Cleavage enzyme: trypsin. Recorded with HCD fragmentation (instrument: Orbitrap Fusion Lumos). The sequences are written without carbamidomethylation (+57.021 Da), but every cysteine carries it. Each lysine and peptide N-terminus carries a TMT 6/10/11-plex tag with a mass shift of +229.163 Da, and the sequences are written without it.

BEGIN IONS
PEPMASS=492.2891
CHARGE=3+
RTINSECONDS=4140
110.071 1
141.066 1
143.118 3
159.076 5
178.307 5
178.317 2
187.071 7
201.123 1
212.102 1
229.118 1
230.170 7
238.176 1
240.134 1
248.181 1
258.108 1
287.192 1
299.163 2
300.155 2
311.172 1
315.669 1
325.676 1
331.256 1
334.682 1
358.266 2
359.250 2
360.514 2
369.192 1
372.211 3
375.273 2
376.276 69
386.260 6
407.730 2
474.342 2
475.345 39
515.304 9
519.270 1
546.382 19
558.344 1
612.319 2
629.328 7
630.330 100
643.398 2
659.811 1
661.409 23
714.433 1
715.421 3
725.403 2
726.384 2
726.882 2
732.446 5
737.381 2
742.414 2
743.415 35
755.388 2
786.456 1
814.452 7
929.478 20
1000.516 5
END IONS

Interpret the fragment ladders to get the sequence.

Neutral mass 1473.845 Da (precursor m/z 492.2891, 3+).

y series, read from the C-terminus, starting from water plus a proton (19.018):
y1 376.276: +357.258 = K(+229.16)
y2 475.345: +99.069 = V
y3 546.382: +71.037 = A
y4 661.409: +115.027 = D
y5 732.446: +71.037 = A
Intact peptide (MH+) less the final y ion: 742.41 = residues left unassigned

The b series goes from the N-terminus, and its starting value is a proton (1.007):
b1 287.192: +286.185 = G with the terminal +229.16
b2 386.260: +99.068 = V
b3 515.304: +129.044 = E
b4 630.330: +115.026 = D
b5 743.415: +113.085 = L/I
b6 814.452: +71.037 = A
b7 929.478: +115.026 = D
b8 1000.516: +71.038 = A
Subtract the last b ion from the whole peptide (MH+, less water): 456.33 = maybe K(+229.16) + V; order not shown

The peptide GVEDLADAVK is the match, with a theoretical mass of 1473.844 Da. These steps cannot tell L from I.

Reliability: very high, 99%
Annotated peaks: b4 630.330; y1 376.276; y2 475.345; b5 743.415; y4 661.409; b7 929.478; y3 546.382; b3 515.304; tag ion 230.170; b6 814.452; int. AD 187.071; b2 386.260; int. AD-CO 159.076; y5 732.446; b8 1000.516; y5-NH3 715.421; b4-H2O 612.319; b5-H2O 725.403; a2 358.266; y4-H2O 643.398; int. DLA 300.155; y1-NH3 359.250; int. VE-CO 201.123; int. ADA 258.108; int. VE 229.118; y5-H2O 714.433; a6 786.456; y2^2+ 238.176; b1 287.192